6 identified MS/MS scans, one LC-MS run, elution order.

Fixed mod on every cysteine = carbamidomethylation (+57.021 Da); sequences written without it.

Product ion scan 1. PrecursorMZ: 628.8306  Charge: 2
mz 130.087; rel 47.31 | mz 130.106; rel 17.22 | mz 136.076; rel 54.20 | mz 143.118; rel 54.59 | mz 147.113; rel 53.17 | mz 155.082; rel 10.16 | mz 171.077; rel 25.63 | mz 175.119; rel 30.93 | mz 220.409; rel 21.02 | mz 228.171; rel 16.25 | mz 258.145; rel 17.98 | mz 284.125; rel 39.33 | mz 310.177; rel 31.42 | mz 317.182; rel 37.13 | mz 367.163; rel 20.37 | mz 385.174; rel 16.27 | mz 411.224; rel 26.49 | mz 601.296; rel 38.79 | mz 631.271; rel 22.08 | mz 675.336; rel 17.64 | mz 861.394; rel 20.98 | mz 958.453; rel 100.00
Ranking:
1) AVKPGETYTYK (very high)
Taxon: Equus caballus
Fragment matches:
mz 130.087; rel 47.31; annotation y1-NH3+ | mz 130.106; rel 17.22; annotation ? | mz 136.076; rel 54.20; annotation Y immonium | mz 143.118; rel 54.59; annotation a2+ | mz 147.113; rel 53.17; annotation y1+ | mz 155.082; rel 10.16; annotation internal PG | mz 171.077; rel 25.63; annotation ? | mz 175.119; rel 30.93; annotation ? | mz 220.409; rel 21.02; annotation ? | mz 228.171; rel 16.25; annotation internal VK | mz 258.145; rel 17.98; annotation ? | mz 284.125; rel 39.33; annotation internal PGE | mz 310.177; rel 31.42; annotation y2+ | mz 317.182; rel 37.13; annotation ? | mz 367.163; rel 20.37; annotation ? | mz 385.174; rel 16.27; annotation internal PGET | mz 411.224; rel 26.49; annotation y3+ | mz 601.296; rel 38.79; annotation ? | mz 631.271; rel 22.08; annotation ? | mz 675.336; rel 17.64; annotation y5+ | mz 861.394; rel 20.98; annotation y7+ | mz 958.453; rel 100.00; annotation y8+

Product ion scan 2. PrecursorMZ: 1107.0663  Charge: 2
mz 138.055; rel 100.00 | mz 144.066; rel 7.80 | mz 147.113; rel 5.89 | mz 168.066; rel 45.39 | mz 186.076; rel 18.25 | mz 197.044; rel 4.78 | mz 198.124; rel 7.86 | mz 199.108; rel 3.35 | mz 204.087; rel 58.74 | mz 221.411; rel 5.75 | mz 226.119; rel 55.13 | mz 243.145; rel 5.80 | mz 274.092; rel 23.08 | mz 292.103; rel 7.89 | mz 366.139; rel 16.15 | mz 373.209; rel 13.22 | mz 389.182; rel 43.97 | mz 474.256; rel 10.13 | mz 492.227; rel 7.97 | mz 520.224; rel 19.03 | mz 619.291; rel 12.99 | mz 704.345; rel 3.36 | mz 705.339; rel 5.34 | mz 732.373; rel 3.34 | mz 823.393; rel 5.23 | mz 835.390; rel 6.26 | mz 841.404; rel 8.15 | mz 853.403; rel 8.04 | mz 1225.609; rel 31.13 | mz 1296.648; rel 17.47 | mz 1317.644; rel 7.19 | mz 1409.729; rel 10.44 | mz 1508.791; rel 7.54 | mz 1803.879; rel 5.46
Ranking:
1) GKPQYMVLAPSSLHTETPEK (high)
Taxon: Equus caballus
Fragment matches:
mz 138.055; rel 100.00; annotation ? | mz 144.066; rel 7.80; annotation ? | mz 147.113; rel 5.89; annotation y1+ | mz 168.066; rel 45.39; annotation ? | mz 186.076; rel 18.25; annotation ? | mz 197.044; rel 4.78; annotation ? | mz 198.124; rel 7.86; annotation ? | mz 199.108; rel 3.35; annotation ? | mz 204.087; rel 58.74; annotation ? | mz 221.411; rel 5.75; annotation ? | mz 226.119; rel 55.13; annotation ? | mz 243.145; rel 5.80; annotation ? | mz 274.092; rel 23.08; annotation ? | mz 292.103; rel 7.89; annotation ? | mz 366.139; rel 16.15; annotation ? | mz 373.209; rel 13.22; annotation y3+ | mz 389.182; rel 43.97; annotation ? | mz 474.256; rel 10.13; annotation y4+ | mz 492.227; rel 7.97; annotation ? | mz 520.224; rel 19.03; annotation ? | mz 619.291; rel 12.99; annotation ? | mz 704.345; rel 3.36; annotation y6+ | mz 705.339; rel 5.34; annotation b6+ | mz 732.373; rel 3.34; annotation ? | mz 823.393; rel 5.23; annotation y7-H2O+ | mz 835.390; rel 6.26; annotation ? | mz 841.404; rel 8.15; annotation y7+ | mz 853.403; rel 8.04; annotation ? | mz 1225.609; rel 31.13; annotation y11+ | mz 1296.648; rel 17.47; annotation y12+ | mz 1317.644; rel 7.19; annotation ? | mz 1409.729; rel 10.44; annotation y13+ | mz 1508.791; rel 7.54; annotation y14+ | mz 1803.879; rel 5.46; annotation ?

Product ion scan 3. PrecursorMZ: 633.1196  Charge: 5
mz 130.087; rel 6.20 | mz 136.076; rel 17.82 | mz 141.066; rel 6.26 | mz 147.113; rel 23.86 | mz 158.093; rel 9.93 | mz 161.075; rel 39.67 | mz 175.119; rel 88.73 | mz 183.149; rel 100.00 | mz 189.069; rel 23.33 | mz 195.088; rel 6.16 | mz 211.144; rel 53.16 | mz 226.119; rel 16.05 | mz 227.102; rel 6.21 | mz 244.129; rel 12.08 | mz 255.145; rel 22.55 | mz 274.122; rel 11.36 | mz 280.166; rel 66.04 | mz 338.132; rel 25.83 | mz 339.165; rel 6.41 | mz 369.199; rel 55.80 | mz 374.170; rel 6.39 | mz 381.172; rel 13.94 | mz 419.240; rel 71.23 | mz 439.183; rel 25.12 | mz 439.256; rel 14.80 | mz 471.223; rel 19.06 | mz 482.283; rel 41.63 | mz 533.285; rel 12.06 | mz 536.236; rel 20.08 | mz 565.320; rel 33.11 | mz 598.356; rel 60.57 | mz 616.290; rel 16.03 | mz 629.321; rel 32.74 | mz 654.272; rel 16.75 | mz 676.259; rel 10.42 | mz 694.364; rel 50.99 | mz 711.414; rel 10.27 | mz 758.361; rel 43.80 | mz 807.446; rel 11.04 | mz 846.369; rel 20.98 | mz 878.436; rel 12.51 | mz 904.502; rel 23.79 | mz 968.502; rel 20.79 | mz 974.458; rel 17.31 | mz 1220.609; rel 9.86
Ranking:
1) GMEDKDGLKPIIDKPPEDSQPLEM(ox)LGHR (high)
Taxon: Equus caballus
Fragment matches:
mz 130.087; rel 6.20; annotation ? | mz 136.076; rel 17.82; annotation ? | mz 141.066; rel 6.26; annotation ? | mz 147.113; rel 23.86; annotation ? | mz 158.093; rel 9.93; annotation y1-NH3+ | mz 161.075; rel 39.67; annotation a2+ | mz 175.119; rel 88.73; annotation y1+ | mz 183.149; rel 100.00; annotation ? | mz 189.069; rel 23.33; annotation b2+ | mz 195.088; rel 6.16; annotation ? | mz 211.144; rel 53.16; annotation ? | mz 226.119; rel 16.05; annotation ? | mz 227.102; rel 6.21; annotation ? | mz 244.129; rel 12.08; annotation ? | mz 255.145; rel 22.55; annotation ? | mz 274.122; rel 11.36; annotation ? | mz 280.166; rel 66.04; annotation ? | mz 338.132; rel 25.83; annotation ? | mz 339.165; rel 6.41; annotation ? | mz 369.199; rel 55.80; annotation y3+ | mz 374.170; rel 6.39; annotation ? | mz 381.172; rel 13.94; annotation ? | mz 419.240; rel 71.23; annotation ? | mz 439.183; rel 25.12; annotation internal PPED | mz 439.256; rel 14.80; annotation internal PIID | mz 471.223; rel 19.06; annotation ? | mz 482.283; rel 41.63; annotation y4+ | mz 533.285; rel 12.06; annotation ? | mz 536.236; rel 20.08; annotation ? | mz 565.320; rel 33.11; annotation y5-CH4SO+ | mz 598.356; rel 60.57; annotation ? | mz 616.290; rel 16.03; annotation ? | mz 629.321; rel 32.74; annotation y5+ | mz 654.272; rel 16.75; annotation internal PPEDSQ | mz 676.259; rel 10.42; annotation b6+ | mz 694.364; rel 50.99; annotation y6-CH4SO+ | mz 711.414; rel 10.27; annotation ? | mz 758.361; rel 43.80; annotation y6+ | mz 807.446; rel 11.04; annotation y7-CH4SO+ | mz 846.369; rel 20.98; annotation b8+ | mz 878.436; rel 12.51; annotation ? | mz 904.502; rel 23.79; annotation y8-CH4SO+ | mz 968.502; rel 20.79; annotation y8+ | mz 974.458; rel 17.31; annotation b9+ | mz 1220.609; rel 9.86; annotation ?

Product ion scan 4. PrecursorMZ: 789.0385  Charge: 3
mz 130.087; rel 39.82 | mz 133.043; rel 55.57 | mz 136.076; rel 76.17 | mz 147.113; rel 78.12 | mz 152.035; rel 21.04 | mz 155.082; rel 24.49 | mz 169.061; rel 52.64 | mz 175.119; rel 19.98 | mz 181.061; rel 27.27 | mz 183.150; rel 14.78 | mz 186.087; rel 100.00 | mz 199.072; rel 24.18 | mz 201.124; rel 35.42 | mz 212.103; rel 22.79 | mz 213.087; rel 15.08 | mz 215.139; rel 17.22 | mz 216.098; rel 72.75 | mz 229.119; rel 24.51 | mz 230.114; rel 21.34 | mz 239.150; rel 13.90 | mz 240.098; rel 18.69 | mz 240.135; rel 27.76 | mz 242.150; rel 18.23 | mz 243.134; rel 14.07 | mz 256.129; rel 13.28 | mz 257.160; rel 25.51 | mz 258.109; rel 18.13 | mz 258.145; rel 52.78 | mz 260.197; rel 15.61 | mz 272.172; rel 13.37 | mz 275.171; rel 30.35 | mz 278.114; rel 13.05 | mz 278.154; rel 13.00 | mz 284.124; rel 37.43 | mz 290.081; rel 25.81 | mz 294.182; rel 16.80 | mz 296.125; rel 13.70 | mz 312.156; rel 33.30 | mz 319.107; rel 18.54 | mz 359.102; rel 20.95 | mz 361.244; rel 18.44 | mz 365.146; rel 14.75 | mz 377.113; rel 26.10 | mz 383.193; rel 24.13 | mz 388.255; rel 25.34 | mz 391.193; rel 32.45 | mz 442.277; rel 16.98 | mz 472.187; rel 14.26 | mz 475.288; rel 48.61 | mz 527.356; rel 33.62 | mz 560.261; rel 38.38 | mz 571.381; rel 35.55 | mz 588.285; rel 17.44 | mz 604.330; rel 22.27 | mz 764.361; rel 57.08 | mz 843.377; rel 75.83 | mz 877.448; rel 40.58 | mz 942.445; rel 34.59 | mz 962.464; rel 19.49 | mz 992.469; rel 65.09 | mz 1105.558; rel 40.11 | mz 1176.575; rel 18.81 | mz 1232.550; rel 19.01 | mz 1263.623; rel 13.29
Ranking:
1) GQMSRPGEVCSALDLCESLQK (very high)
Taxon: Equus caballus
Fragment matches:
mz 130.087; rel 39.82; annotation y1-NH3+ | mz 133.043; rel 55.57; annotation C(cam) immonium | mz 136.076; rel 76.17; annotation ? | mz 147.113; rel 78.12; annotation y1+ | mz 152.035; rel 21.04; annotation ? | mz 155.082; rel 24.49; annotation internal PG | mz 169.061; rel 52.64; annotation b2-NH3+ | mz 175.119; rel 19.98; annotation ? | mz 181.061; rel 27.27; annotation ? | mz 183.150; rel 14.78; annotation ? | mz 186.087; rel 100.00; annotation b2+ | mz 199.072; rel 24.18; annotation ? | mz 201.124; rel 35.42; annotation internal SL | mz 212.103; rel 22.79; annotation ? | mz 213.087; rel 15.08; annotation ? | mz 215.139; rel 17.22; annotation ? | mz 216.098; rel 72.75; annotation ? | mz 229.119; rel 24.51; annotation internal EV | mz 230.114; rel 21.34; annotation ? | mz 239.150; rel 13.90; annotation ? | mz 240.098; rel 18.69; annotation ? | mz 240.135; rel 27.76; annotation ? | mz 242.150; rel 18.23; annotation internal LQ | mz 243.134; rel 14.07; annotation ? | mz 256.129; rel 13.28; annotation ? | mz 257.160; rel 25.51; annotation y2-H2O+ | mz 258.109; rel 18.13; annotation ? | mz 258.145; rel 52.78; annotation y2-NH3+ | mz 260.197; rel 15.61; annotation ? | mz 272.172; rel 13.37; annotation ? | mz 275.171; rel 30.35; annotation y2+ | mz 278.114; rel 13.05; annotation ? | mz 278.154; rel 13.00; annotation ? | mz 284.124; rel 37.43; annotation internal PGE | mz 290.081; rel 25.81; annotation internal CE | mz 294.182; rel 16.80; annotation ? | mz 296.125; rel 13.70; annotation ? | mz 312.156; rel 33.30; annotation ? | mz 319.107; rel 18.54; annotation internal CSA | mz 359.102; rel 20.95; annotation internal CES-H2O | mz 361.244; rel 18.44; annotation ? | mz 365.146; rel 14.75; annotation ? | mz 377.113; rel 26.10; annotation internal CES | mz 383.193; rel 24.13; annotation internal PGEV | mz 388.255; rel 25.34; annotation y3+ | mz 391.193; rel 32.45; annotation ? | mz 442.277; rel 16.98; annotation ? | mz 472.187; rel 14.26; annotation ? | mz 475.288; rel 48.61; annotation y4+ | mz 527.356; rel 33.62; annotation ? | mz 560.261; rel 38.38; annotation b5+ | mz 571.381; rel 35.55; annotation ? | mz 588.285; rel 17.44; annotation ? | mz 604.330; rel 22.27; annotation y5+ | mz 764.361; rel 57.08; annotation y6+ | mz 843.377; rel 75.83; annotation b8+ | mz 877.448; rel 40.58; annotation y7+ | mz 942.445; rel 34.59; annotation b9+ | mz 962.464; rel 19.49; annotation ? | mz 992.469; rel 65.09; annotation y8+ | mz 1105.558; rel 40.11; annotation y9+ | mz 1176.575; rel 18.81; annotation ? | mz 1232.550; rel 19.01; annotation ? | mz 1263.623; rel 13.29; annotation y11+

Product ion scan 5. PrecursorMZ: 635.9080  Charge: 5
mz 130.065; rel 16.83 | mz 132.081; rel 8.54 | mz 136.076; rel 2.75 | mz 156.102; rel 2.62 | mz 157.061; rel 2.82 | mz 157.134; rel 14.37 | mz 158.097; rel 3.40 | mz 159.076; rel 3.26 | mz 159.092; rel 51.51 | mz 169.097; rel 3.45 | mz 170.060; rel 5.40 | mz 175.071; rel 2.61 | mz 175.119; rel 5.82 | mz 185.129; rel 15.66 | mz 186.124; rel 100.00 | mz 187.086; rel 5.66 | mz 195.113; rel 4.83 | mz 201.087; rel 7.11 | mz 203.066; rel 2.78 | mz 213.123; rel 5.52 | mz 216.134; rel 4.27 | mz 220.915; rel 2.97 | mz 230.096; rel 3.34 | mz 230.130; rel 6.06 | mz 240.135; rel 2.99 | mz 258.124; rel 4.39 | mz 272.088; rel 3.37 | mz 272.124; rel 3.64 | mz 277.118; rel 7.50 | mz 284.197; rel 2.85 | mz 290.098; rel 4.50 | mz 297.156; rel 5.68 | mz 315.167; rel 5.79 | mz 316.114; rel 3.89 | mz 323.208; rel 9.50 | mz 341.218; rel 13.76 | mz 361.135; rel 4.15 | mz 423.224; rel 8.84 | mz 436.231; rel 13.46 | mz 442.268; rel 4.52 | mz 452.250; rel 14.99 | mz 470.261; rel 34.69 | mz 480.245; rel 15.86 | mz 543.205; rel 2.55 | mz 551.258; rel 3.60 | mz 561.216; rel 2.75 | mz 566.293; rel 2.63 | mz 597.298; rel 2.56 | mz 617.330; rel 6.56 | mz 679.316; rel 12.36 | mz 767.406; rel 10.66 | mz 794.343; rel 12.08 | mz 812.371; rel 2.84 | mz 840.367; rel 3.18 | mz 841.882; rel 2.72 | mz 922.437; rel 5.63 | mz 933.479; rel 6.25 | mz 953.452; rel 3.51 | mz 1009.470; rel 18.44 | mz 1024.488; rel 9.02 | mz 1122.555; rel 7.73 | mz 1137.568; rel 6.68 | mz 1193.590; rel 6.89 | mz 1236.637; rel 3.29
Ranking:
1) LAVTTHGSPCLVWASSDAEALSKDQDFNR (very high)
Taxon: Equus caballus
Fragment matches:
mz 130.065; rel 16.83; annotation ? | mz 132.081; rel 8.54; annotation ? | mz 136.076; rel 2.75; annotation ? | mz 156.102; rel 2.62; annotation ? | mz 157.061; rel 2.82; annotation ? | mz 157.134; rel 14.37; annotation a2+ | mz 158.097; rel 3.40; annotation ? | mz 159.076; rel 3.26; annotation ? | mz 159.092; rel 51.51; annotation W immonium | mz 169.097; rel 3.45; annotation ? | mz 170.060; rel 5.40; annotation ? | mz 175.071; rel 2.61; annotation ? | mz 175.119; rel 5.82; annotation y1+ | mz 185.129; rel 15.66; annotation b2+ | mz 186.124; rel 100.00; annotation ? | mz 187.086; rel 5.66; annotation ? | mz 195.113; rel 4.83; annotation ? | mz 201.087; rel 7.11; annotation ? | mz 203.066; rel 2.78; annotation ? | mz 213.123; rel 5.52; annotation ? | mz 216.134; rel 4.27; annotation ? | mz 220.915; rel 2.97; annotation ? | mz 230.096; rel 3.34; annotation ? | mz 230.130; rel 6.06; annotation ? | mz 240.135; rel 2.99; annotation ? | mz 258.124; rel 4.39; annotation ? | mz 272.088; rel 3.37; annotation internal SSD-H2O | mz 272.124; rel 3.64; annotation internal AEA | mz 277.118; rel 7.50; annotation ? | mz 284.197; rel 2.85; annotation b3+ | mz 290.098; rel 4.50; annotation internal SSD | mz 297.156; rel 5.68; annotation ? | mz 315.167; rel 5.79; annotation ? | mz 316.114; rel 3.89; annotation internal DAE | mz 323.208; rel 9.50; annotation ? | mz 341.218; rel 13.76; annotation ? | mz 361.135; rel 4.15; annotation internal ASSD | mz 423.224; rel 8.84; annotation ? | mz 436.231; rel 13.46; annotation y3+ | mz 442.268; rel 4.52; annotation ? | mz 452.250; rel 14.99; annotation ? | mz 470.261; rel 34.69; annotation ? | mz 480.245; rel 15.86; annotation ? | mz 543.205; rel 2.55; annotation ? | mz 551.258; rel 3.60; annotation y4+ | mz 561.216; rel 2.75; annotation ? | mz 566.293; rel 2.63; annotation ? | mz 597.298; rel 2.56; annotation y10++ | mz 617.330; rel 6.56; annotation ? | mz 679.316; rel 12.36; annotation y5+ | mz 767.406; rel 10.66; annotation b8+ | mz 794.343; rel 12.08; annotation y6+ | mz 812.371; rel 2.84; annotation ? | mz 840.367; rel 3.18; annotation ? | mz 841.882; rel 2.72; annotation y15++ | mz 922.437; rel 5.63; annotation y7+ | mz 933.479; rel 6.25; annotation ? | mz 953.452; rel 3.51; annotation ? | mz 1009.470; rel 18.44; annotation y8+ | mz 1024.488; rel 9.02; annotation b10+ | mz 1122.555; rel 7.73; annotation y9+ | mz 1137.568; rel 6.68; annotation b11+ | mz 1193.590; rel 6.89; annotation y10+ | mz 1236.637; rel 3.29; annotation b12+

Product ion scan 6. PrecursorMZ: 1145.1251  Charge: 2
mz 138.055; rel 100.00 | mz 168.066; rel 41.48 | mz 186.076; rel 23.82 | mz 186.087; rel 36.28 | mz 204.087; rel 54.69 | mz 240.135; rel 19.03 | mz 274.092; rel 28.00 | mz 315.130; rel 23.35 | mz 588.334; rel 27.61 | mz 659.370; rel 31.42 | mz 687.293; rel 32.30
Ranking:
1) NAEEKDVSLTAFVLIALQEAK (high)
Taxon: Equus caballus
Fragment matches:
mz 138.055; rel 100.00; annotation ? | mz 168.066; rel 41.48; annotation ? | mz 186.076; rel 23.82; annotation ? | mz 186.087; rel 36.28; annotation b2+ | mz 204.087; rel 54.69; annotation ? | mz 240.135; rel 19.03; annotation ? | mz 274.092; rel 28.00; annotation ? | mz 315.130; rel 23.35; annotation b3+ | mz 588.334; rel 27.61; annotation y5+ | mz 659.370; rel 31.42; annotation y6+ | mz 687.293; rel 32.30; annotation b6+

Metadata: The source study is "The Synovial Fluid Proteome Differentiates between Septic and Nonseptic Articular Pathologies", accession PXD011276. Organism(s): Equus caballus. The sample: material: synovial fluid; health: osteochondrosis; extract: ProteoMiner low-abundance protein enrichment, on-bead tryptic digest. Digestion of the proteins employed trypsin. Mass spectrometer: Q Exactive.